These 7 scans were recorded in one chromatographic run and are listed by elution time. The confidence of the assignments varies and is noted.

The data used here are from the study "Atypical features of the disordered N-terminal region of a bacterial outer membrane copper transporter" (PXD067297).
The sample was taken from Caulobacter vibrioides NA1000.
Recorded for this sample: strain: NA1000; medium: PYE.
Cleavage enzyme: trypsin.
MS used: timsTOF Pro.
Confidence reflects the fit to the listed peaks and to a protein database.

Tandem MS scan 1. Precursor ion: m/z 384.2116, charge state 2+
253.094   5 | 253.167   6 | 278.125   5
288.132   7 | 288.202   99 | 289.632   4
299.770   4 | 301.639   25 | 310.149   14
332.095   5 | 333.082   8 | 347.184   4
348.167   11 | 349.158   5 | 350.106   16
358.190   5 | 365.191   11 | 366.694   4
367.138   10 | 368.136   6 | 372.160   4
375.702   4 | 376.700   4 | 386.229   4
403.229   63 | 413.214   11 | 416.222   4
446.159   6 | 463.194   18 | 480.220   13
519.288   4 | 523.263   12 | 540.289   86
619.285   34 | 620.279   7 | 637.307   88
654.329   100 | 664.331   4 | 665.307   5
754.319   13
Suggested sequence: none found

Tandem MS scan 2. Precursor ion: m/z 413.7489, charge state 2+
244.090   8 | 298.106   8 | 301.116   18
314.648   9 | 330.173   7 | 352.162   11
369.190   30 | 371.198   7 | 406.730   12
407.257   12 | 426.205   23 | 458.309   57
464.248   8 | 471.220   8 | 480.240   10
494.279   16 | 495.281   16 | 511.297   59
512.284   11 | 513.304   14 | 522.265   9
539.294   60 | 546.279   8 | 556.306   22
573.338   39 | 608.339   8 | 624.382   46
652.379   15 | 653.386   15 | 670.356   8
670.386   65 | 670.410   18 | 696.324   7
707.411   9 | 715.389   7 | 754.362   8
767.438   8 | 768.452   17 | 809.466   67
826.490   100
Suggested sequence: RPDGLIR
Estimated confidence: 98%
Not ruled out: none in contention
Elemental formula: C35H63N13O10
Precursor error: +1.4 ppm
Protein's organism: Caulobacter vibrioides
Peak annotations: {"y4": 458.309, "y5": 573.338, "y6": 670.386, "b3": 369.190, "b4": 426.205, "b5": 539.294, "b6": 652.379, "y5-NH3": 556.306, "b3-NH3": 352.162, "b5-NH3": 522.265, "a5": 511.297, "a6": 624.382, "p": 826.490}

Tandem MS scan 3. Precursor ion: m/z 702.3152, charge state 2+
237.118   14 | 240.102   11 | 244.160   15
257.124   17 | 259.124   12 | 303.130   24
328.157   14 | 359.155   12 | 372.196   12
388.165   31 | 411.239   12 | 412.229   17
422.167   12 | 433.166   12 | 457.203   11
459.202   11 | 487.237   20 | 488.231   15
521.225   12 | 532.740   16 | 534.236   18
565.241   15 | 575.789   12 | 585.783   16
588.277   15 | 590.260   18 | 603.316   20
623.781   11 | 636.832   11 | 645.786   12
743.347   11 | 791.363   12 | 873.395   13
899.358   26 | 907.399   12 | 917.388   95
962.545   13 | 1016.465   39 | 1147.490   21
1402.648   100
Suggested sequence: no peptide assigned

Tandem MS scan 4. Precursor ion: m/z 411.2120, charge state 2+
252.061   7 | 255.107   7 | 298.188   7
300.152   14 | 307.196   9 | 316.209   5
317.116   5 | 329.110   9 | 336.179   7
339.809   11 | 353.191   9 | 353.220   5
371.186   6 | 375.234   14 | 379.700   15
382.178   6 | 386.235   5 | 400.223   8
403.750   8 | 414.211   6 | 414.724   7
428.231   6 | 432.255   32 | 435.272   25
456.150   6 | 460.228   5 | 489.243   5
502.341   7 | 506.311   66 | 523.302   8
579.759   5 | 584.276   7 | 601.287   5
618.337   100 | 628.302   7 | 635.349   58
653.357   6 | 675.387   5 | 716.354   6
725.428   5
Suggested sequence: DAEAFLR
Estimated confidence: 65%
Not ruled out: none in contention
Peak annotations: {"y3": 435.272, "y4": 506.311, "y5": 635.349}

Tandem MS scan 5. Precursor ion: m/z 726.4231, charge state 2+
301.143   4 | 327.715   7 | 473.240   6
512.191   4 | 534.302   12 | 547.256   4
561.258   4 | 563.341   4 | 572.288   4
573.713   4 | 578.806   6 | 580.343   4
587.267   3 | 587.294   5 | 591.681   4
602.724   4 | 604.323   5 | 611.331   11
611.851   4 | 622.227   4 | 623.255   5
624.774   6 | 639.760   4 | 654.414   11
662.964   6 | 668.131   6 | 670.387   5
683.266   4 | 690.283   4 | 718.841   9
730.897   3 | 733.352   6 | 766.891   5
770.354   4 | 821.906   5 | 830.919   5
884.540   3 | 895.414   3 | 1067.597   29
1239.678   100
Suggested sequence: unidentified

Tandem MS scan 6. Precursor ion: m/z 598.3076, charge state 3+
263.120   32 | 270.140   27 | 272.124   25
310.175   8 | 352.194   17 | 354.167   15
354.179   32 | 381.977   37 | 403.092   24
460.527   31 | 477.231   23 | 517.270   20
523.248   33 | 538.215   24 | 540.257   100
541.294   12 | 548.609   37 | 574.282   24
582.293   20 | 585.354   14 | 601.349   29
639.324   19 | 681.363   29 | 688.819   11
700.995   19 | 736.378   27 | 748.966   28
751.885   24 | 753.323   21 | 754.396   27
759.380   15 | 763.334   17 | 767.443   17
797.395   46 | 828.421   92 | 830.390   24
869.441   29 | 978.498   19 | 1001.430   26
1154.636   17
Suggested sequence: no peptide assigned

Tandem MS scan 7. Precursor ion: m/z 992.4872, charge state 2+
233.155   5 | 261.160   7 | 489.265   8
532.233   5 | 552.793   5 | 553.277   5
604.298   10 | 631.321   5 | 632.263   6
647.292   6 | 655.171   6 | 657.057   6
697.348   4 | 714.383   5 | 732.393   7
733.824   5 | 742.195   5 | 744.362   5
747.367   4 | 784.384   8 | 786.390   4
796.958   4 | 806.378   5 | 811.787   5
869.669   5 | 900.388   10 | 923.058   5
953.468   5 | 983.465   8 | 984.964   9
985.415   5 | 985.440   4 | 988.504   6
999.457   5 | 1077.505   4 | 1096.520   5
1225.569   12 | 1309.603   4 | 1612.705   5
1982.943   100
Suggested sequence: no reliable match